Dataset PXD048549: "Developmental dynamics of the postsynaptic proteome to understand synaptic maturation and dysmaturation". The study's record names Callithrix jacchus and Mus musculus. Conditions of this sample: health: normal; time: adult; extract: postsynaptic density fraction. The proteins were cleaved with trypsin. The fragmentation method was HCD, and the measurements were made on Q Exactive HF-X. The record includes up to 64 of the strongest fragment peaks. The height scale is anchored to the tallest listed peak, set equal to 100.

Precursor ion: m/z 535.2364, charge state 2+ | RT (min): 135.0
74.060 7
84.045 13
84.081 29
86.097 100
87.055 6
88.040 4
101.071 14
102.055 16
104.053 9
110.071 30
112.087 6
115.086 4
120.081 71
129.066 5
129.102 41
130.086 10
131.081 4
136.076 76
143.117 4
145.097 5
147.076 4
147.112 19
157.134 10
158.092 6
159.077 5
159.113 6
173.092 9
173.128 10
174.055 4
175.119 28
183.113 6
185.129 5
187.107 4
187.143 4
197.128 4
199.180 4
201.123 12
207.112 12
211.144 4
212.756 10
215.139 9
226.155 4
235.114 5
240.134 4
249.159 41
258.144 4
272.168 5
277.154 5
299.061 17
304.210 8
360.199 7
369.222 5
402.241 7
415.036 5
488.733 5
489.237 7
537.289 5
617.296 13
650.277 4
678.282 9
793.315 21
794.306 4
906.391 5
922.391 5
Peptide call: YIDC(cm)DLNR [95%]
Molecular formula: C44H68N12O17S
Mass error: +3.4 ppm
Explained intensity: 38%
Backbone bonds with an ion: 5 of 7
Observed mass: 1068.458 Da
Stretches of unproven order: C4-D5, L6-N7
Peak identities:
74.060 7 n/a
84.045 13 n/a
84.081 29 n/a
86.097 100 immonium L/I
87.055 6 immonium N
88.040 4 immonium D
101.071 14 n/a
102.055 16 n/a
104.053 9 n/a
110.071 30 n/a
112.087 6 immonium R-17
115.086 4 n/a
120.081 71 n/a
129.066 5 n/a
129.102 41 n/a
130.086 10 n/a
131.081 4 n/a
136.076 76 immonium Y
143.117 4 n/a
145.097 5 n/a
147.076 4 n/a
147.112 19 n/a
157.134 10 n/a
158.092 6 y(1)-17
159.077 5 n/a
159.113 6 n/a
173.092 9 n/a
173.128 10 n/a
174.055 4 n/a
175.119 28 y(1)
183.113 6 n/a
185.129 5 n/a
187.107 4 n/a
187.143 4 n/a
197.128 4 n/a
199.180 4 n/a
201.123 12 n/a
207.112 12 n/a
211.144 4 n/a
212.756 10 n/a
215.139 9 n/a
226.155 4 n/a
235.114 5 n/a
240.134 4 n/a
249.159 41 a(2)
258.144 4 n/a
272.168 5 n/a
277.154 5 b(2)
299.061 17 n/a
304.210 8 n/a
360.199 7 n/a
369.222 5 n/a
402.241 7 y(3)
415.036 5 n/a
488.733 5 n/a
489.237 7 n/a
537.289 5 n/a
617.296 13 n/a
650.277 4 n/a
678.282 9 y(5)
793.315 21 y(6)
794.306 4 n/a
906.391 5 y(7)
922.391 5 n/a